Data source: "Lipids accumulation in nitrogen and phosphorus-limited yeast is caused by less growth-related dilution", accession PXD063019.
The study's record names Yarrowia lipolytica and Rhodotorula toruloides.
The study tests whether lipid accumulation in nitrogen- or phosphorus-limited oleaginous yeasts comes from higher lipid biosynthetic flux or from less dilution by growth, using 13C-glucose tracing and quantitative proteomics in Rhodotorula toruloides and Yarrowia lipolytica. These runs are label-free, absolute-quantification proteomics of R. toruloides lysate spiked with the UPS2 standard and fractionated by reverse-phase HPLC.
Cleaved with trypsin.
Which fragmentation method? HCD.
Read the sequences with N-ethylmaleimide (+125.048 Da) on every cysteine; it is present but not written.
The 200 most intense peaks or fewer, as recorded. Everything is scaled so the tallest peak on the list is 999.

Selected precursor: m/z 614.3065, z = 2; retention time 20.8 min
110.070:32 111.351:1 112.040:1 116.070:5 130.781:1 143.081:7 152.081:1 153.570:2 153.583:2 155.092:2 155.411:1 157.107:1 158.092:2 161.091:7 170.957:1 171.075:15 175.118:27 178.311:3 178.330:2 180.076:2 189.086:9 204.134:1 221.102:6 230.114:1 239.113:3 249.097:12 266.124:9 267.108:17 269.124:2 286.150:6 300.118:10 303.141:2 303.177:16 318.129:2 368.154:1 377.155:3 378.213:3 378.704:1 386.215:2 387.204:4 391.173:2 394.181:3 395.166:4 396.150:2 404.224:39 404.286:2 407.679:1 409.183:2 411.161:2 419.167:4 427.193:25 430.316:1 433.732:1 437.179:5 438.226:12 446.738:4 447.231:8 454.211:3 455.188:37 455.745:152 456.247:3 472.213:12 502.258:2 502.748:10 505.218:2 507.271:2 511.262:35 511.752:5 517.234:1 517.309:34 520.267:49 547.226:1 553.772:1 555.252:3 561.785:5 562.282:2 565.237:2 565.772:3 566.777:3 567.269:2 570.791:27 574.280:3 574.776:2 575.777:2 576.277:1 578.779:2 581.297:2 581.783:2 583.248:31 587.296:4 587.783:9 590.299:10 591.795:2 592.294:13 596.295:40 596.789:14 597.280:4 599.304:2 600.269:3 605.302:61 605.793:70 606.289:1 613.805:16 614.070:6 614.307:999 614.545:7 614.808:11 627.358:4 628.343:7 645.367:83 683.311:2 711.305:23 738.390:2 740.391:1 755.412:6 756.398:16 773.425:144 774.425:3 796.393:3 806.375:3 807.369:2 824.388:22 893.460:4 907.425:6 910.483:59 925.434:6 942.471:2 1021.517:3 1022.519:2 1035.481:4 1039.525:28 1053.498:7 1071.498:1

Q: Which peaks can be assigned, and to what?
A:
mz,ion
175.118,y1
303.177,y2
404.224,y3
517.309,y4
645.367,y5
773.425,y6
910.483,y7
455.745,y7^2+
1039.525,y8
520.267,y8^2+
570.791,y9^2+
189.086,b2
318.129,b3
455.188,b4
583.248,b5
711.305,b6
824.388,b7
925.434,b8
1053.498,b9
157.107,y1-18
158.092,y1-17
286.150,y2-17
386.215,y3-18
627.358,y5-18
628.343,y5-17
755.412,y6-18
756.398,y6-17
378.213,y6-18^2+
378.704,y6-17^2+
893.460,y7-17
446.738,y7-18^2+
447.231,y7-17^2+
1021.517,y8-18
511.262,y8-18^2+
511.752,y8-17^2+
561.785,y9-18^2+
171.075,b2-18
300.118,b3-18
437.179,b4-18
565.237,b5-18
806.375,b7-18
907.425,b8-18
454.211,b8-18^2+
1035.481,b9-18
161.091,a2
427.193,a4
555.252,a5
683.311,a6
796.393,a7
605.302,p-18^2+
605.793,p-17^2+
614.307,p^2+
230.114,internal TQ
239.113,internal EH-28
249.097,internal EH-18
266.124,internal HQ
267.108,internal EH
368.154,internal TEH
377.155,internal EHQ-18
394.181,internal HQQ
395.166,internal EHQ
110.070,immonium H
456.247,y7^2+ 13C
562.282,y9-18^2+ 13C
606.289,p-17^2+ 13C
614.808,p^2+ 13C
774.425,y6 13C
1022.519,y8-18 13C

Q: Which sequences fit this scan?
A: STEHQQLTQR (99%)

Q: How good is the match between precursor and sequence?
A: With a calculated m/z of 614.3075, the error comes to -1.6 ppm.

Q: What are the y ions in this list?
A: y1, y2, y3, y4, y5, y6, y7, y8 and y9.

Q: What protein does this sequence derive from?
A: BY PROTMAP: gi|342320215|gb|EGU12157.1| Proteophosphoglycan 5 [Rhodotorula glutinis ATCC 204091] (FGENESH: predicted gene_11.172, A0A0K3CMY0, Rhodotorula toruloides), residues 846 to 855 (other genes whose proteins hold it: 2).

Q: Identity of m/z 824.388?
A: The signal at m/z 824.388 corresponds to b7, namely the first 7 residues (STEHQQL), charge 1+.